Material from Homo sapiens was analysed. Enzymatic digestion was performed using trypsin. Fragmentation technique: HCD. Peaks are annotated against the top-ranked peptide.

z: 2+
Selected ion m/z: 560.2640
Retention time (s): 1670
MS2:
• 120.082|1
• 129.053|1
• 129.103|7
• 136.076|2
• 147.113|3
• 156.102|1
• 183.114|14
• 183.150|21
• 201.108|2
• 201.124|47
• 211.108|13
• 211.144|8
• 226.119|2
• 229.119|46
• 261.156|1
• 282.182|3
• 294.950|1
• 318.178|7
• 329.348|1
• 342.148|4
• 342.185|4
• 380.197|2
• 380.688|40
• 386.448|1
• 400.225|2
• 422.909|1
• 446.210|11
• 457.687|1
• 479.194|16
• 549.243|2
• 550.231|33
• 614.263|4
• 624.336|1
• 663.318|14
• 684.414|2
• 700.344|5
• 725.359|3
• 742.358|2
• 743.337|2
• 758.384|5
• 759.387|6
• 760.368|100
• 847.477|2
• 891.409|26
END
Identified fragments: 147.113 [y1 +K], 479.194 [y4 +C[+57.0215]GN[+0.9840]], 550.231 [y5 +A], 663.318 [y6 +I], 760.368 [y7 +P], 380.688 [y7 2+], 891.409 [y8 +M], 446.210 [y8 2+], 229.119 [b2 +EV], 129.103 [y1-H2O], 743.337 [y7-NH3], 211.108 [b2-H2O], 342.148 [b3-H2O], 201.124 [a2], 183.150 [int PI-CO], 211.144 [int PI], 282.182 [int PIA], 342.185 [int MPI], 614.263 [int PIAC[+57.0215]GN[+0.9840]]
Best match: EVMPIAC[+57.0215]GN[+0.9840]K [almost certain]
Mods: carbamidomethylation on C7 and deamidation on N9 | Mass error: +3.1 ppm | Matched intensity: 85% | Backbone bonds with an ion: 6 of 9 | Protein's organism: Homo sapiens | Precursor neutral mass: 1118.513 Da | Stretches of unproven order: E1-V2, C7-N9